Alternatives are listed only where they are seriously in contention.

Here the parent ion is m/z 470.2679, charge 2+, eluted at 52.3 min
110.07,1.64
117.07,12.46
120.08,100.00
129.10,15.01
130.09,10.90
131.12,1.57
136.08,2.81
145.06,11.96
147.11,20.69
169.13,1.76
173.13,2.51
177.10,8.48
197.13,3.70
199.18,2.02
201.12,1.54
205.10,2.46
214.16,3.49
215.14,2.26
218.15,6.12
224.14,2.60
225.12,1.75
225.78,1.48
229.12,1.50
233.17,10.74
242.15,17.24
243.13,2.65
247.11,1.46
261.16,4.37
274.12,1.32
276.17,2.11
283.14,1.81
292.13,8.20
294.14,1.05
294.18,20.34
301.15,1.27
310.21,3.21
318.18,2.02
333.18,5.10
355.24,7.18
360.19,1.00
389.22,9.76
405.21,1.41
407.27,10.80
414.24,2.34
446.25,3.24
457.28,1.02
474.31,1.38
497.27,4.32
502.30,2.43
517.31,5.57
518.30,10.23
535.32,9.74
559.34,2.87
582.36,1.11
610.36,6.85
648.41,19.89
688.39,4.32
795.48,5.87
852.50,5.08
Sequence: SGFLQLFK
Assignment confidence: confident
Modified residues: none; Precursor mass error: -1.4 ppm; Backbone bonds with an ion: 7 of 7; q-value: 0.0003; Precursor neutral mass: 938.521 Da; Residues whose order the peaks leave open: none
Labelled peaks: 120.08 [imm. F]; 147.11 [y1+]; 294.18 [y2+]; 648.41 [y5+]; 242.15 [LQ internal]; 129.10 [y1-H2O+]; 117.07 [a2+]; 145.06 [b2+]; 130.09 [y1-NH3+]; 407.27 [y3+]; 233.17 [FL-CO internal]; 518.30 [y4-NH3+]; 389.22 [FLQ internal]; 535.32 [y4+]; 177.10 [GF-CO internal]; 292.13 [b3+]; 355.24 [LQL internal]; 795.48 [y6+]; 517.31 [y4-H2O+]; 852.50 [y7+]; 261.16 [FL internal]; 214.16 [LQ-CO internal]; 205.10 [GF internal]; 502.30 [FLQL internal]; 276.17 [y2-H2O+]; 318.18 [GFL internal]; 405.21 [b4+]; 274.12 [b3-H2O+]

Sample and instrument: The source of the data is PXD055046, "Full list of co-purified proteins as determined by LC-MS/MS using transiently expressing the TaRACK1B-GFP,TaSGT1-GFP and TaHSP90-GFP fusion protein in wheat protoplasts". This one is from Triticum aestivum. GFP-tagged wheat proteins TaRACK1B, TaSGT1 and TaHSP90 were transiently expressed in wheat protoplasts and immunoprecipitated to identify their co-purifying interacting proteins by LC-MS/MS. Each run holds the pull-down of one bait protein. Sample conditions: material: protoplasts; genotype: transient expression of TaSGT1-GFP; treatment: bait TaSGT1-GFP; time: 16 h after transfection; extract: immunoprecipitation eluate. Enzyme: trypsin. The data were collected using HCD fragmentation.